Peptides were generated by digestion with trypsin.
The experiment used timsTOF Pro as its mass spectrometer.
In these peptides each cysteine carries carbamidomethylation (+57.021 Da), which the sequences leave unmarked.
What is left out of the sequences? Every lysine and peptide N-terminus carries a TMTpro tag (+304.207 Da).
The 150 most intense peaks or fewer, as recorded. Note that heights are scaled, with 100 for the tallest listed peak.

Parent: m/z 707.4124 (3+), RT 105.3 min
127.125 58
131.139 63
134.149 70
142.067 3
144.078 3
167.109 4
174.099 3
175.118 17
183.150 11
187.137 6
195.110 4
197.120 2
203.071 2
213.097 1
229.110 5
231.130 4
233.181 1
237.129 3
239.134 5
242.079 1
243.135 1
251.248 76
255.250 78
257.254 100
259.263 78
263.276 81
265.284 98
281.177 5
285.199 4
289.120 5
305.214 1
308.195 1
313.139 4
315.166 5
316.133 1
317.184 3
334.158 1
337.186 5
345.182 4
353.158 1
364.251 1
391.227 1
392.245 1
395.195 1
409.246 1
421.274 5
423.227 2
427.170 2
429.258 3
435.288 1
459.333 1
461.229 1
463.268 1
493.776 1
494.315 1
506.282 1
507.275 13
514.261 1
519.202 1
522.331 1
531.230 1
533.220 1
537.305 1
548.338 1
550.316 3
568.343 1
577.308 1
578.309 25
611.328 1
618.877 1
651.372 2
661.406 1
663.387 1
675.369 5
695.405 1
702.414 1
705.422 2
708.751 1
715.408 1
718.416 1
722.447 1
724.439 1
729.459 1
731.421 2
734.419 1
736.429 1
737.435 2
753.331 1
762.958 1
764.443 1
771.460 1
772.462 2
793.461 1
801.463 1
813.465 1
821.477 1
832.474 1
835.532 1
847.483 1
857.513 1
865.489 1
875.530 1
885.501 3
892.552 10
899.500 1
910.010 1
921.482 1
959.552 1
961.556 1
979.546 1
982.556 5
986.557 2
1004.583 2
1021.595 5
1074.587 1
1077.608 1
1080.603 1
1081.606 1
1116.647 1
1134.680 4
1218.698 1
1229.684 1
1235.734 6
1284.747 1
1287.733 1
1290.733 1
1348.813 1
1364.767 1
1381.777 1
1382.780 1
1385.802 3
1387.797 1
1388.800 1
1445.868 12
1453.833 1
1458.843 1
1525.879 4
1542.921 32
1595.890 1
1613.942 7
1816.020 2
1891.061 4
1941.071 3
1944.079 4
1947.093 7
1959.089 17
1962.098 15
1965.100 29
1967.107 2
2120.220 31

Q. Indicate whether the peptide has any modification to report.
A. None to report.

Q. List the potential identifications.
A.
1. SDAPPLTLEGIKDR (99%)

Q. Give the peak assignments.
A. reporter ion at 127.125; reporter ion at 131.139; reporter ion at 134.149; y1+ at 175.118; intact tag at 305.214; a1+ at 364.251; b1+ at 392.245; b2+ at 507.275; a3+ at 550.316; b3+ at 578.309; b4+ at 675.369; y3-NH3+ at 705.422; y3+ at 722.447; y11-H2O++ at 762.958; y4+ at 835.532; y5-NH3+ at 875.530; b6+ at 885.501; y5+ at 892.552; b7+ at 986.557; y6-NH3+ at 1004.583; y6+ at 1021.595; b8-H2O+ at 1081.606; y7+ at 1134.680; y8-NH3+ at 1218.698; y8+ at 1235.734; y9+ at 1348.813; y10+ at 1445.868; y11-NH3+ at 1525.879; y11+ at 1542.921; y12+ at 1613.942; p+ at 2120.220

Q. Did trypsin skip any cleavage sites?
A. 1, on the C-terminal side of K12.

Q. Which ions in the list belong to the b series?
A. b1, b2, b3, b4, b6 and b7.